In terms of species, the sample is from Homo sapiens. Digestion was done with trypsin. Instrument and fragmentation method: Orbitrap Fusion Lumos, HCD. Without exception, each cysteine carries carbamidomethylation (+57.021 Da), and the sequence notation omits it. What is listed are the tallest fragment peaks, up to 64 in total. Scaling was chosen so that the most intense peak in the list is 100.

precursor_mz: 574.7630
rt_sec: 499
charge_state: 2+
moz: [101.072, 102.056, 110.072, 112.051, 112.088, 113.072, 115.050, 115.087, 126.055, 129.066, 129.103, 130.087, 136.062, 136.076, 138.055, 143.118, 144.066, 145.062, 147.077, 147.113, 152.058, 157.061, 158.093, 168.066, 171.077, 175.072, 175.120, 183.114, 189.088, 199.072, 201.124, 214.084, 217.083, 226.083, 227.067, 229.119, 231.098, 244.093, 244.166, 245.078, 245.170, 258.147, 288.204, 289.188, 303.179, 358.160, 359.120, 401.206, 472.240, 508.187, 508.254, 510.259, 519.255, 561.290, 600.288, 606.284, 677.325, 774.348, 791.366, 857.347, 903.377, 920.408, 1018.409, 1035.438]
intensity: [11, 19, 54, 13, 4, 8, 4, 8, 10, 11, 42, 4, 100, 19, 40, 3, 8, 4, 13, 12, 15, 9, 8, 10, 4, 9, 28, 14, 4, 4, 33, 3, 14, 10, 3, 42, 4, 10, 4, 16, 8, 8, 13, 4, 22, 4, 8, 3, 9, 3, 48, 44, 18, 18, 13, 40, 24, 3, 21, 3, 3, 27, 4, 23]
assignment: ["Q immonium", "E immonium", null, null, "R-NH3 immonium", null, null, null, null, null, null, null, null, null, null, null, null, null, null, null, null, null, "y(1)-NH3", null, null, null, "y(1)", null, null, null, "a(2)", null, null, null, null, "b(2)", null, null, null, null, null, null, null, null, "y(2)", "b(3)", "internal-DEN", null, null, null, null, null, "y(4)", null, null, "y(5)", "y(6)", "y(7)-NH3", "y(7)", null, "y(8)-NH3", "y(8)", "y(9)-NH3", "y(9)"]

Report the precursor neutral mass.
Neutral mass = 2 × (m/z − 1.00728) = 1147.511 Da.

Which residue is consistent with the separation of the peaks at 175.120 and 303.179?
The gap amounts to 128.059; the matching residue is glutamine (Q) at residue mass 128.059.

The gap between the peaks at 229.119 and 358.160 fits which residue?
Observed 129.041, residue mass 129.043, matched to glutamate (E).

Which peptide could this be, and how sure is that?
  IDENASSEQR - very high, 99%

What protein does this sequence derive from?
E1A-binding protein p400 (EP400, Q96L91), residues 1944 to 1953.

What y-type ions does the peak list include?
y1, y2, y4, y5, y6, y7, y8 and y9.